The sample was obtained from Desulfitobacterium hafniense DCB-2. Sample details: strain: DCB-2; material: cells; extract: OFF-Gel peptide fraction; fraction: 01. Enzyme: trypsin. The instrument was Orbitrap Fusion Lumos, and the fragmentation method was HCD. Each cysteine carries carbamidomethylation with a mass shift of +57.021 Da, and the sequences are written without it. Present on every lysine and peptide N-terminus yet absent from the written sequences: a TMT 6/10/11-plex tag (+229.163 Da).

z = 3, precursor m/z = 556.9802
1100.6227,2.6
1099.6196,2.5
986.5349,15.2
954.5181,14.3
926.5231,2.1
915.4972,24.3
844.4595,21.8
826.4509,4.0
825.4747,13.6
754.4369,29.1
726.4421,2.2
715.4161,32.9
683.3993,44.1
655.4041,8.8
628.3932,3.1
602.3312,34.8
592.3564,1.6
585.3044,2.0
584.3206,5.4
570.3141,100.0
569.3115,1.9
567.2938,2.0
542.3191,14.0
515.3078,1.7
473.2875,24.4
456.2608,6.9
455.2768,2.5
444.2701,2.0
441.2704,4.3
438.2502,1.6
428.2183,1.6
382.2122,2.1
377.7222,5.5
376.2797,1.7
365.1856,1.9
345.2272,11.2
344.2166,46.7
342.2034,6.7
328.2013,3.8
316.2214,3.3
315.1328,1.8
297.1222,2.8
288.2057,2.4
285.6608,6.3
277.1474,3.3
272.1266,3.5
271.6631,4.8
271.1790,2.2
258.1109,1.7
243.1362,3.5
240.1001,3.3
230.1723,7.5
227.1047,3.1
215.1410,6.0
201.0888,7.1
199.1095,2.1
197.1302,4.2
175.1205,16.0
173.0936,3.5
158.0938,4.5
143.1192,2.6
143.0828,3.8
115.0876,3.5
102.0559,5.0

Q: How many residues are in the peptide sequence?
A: A total of 13 residues.

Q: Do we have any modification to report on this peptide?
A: No, nothing to report.

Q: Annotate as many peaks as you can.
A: 102.06 [imm. E], 115.09 [int AA-CO], 143.08 [int AA], 158.09 [y1-NH3], 173.09 [int AE-CO], 175.12 [y1], 199.11 [int PE-CO], 201.09 [int AE], 215.14 [int EI-CO], 227.10 [int PE], 230.17 [tag ion], 240.10 [int EQ-H2O], 243.14 [int EI], 258.11 [int EQ], 271.18 [y2-NH3], 272.13 [int AAE], 288.21 [y2], 297.12 [int EQG-H2O], 315.13 [int EQG], 316.22 [a1], 328.20 [y3-NH3], 344.22 [b1], 345.23 [y3], 428.22 [int IEQG], 441.27 [b2], 455.28 [y4-H2O], 456.26 [y4-NH3], 473.29 [y4], 542.32 [a3], 570.31 [b3], 584.32 [y5-H2O], 585.30 [y5-NH3], 602.33 [y5], 655.40 [a4], 683.40 [b4], 715.42 [y6], 726.44 [a5], 754.44 [b5], 825.47 [b6], 826.45 [y7-H2O], 844.46 [y7], 915.50 [y8], 926.52 [a7], 954.52 [b7], 986.53 [y9], 1099.62 [y10], 1100.62 [y10+i]

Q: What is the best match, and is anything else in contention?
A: NPEIAAEIEQGIR
Conf.: near certain, 99%
Lower-ranked matches: none close

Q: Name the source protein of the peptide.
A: Protein RecA (recA, B8G068), residues 313 to 325.

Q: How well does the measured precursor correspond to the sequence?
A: A theoretical m/z of 556.9755 puts the error at +8.5 ppm.

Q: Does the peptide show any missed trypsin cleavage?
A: No missed cleavages.